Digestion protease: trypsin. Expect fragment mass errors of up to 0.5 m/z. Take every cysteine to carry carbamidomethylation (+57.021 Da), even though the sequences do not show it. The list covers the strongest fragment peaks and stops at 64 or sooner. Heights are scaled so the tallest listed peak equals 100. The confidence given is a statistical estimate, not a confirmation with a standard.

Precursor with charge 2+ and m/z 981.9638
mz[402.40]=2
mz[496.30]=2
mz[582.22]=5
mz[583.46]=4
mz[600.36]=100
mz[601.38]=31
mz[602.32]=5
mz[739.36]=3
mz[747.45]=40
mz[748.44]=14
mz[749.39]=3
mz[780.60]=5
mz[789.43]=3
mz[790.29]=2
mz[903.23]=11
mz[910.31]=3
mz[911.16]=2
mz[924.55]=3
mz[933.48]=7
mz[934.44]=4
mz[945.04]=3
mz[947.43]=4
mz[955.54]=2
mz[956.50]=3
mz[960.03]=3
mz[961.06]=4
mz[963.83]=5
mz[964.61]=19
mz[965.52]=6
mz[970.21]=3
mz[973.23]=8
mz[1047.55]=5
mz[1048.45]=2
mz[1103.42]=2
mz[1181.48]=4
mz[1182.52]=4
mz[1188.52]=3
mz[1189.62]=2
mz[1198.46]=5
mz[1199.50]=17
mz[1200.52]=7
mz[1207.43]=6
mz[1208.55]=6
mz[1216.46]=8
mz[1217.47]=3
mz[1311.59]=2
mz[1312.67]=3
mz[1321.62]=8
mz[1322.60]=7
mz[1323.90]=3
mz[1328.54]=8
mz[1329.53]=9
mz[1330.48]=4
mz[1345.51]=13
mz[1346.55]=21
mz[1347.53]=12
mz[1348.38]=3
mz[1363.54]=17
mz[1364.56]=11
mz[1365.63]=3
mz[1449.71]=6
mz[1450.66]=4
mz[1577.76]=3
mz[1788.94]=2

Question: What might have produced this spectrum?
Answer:
1. GTGGLQQNCNWFPTNLR: confident, 99%

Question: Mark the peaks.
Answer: 402.40: y3+ | 600.36: y5+ | 747.45: y6+ | 933.48: y7+ | 1047.55: y8+ | 1321.62: y10+ | 1449.71: y11+ | 1577.76: y12+ | 789.43: y12++ | 903.23: y15++ | 1216.46: b11+ | 1363.54: b12+ | 1788.94: b16+ | 496.30: b6-H2O+ | 739.36: b8-NH3+ | 1198.46: b11-H2O+ | 1199.50: b11-NH3+ | 1345.51: b12-H2O+ | 1346.55: b12-NH3+ | 1188.52: a11+ | 601.38: y5+ iso1 | 748.44: y6+ iso1 | 934.44: y7+ iso1 | 1048.45: y8+ iso1 | 1200.52: b11-NH3+ iso1 | 1217.47: b11+ iso1 | 1322.60: y10+ iso1 | 1347.53: b12-NH3+ iso1 | 1364.56: b12+ iso1 | 1450.66: y11+ iso1

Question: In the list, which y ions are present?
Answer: y3, y5, y6, y7, y8, y10, y11, y12 and y15.

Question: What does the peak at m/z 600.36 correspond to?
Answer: The ion observed at m/z 600.36 is y5+. It represents the last 5 residues (PTNLR), charge 1+.

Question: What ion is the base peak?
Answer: m/z 600.36 is due to y5+, that is, the last 5 residues (PTNLR), charge 1+.